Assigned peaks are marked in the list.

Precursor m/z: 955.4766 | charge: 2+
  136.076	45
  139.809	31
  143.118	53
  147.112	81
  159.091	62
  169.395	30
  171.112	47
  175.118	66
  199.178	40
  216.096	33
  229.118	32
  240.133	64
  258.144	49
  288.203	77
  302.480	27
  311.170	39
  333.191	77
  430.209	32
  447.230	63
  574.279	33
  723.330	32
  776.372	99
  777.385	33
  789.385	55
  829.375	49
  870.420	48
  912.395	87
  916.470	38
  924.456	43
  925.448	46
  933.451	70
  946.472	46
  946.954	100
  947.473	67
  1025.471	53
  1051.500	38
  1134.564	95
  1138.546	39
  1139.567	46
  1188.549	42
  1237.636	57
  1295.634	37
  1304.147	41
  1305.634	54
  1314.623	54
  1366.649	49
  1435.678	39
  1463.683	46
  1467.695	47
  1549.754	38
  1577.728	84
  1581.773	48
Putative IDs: none found

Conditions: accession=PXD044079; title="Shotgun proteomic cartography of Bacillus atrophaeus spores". Species: Bacillus atrophaeus ATCC 9372. Proteins were digested with trypsin. Instrument = Q Exactive HF.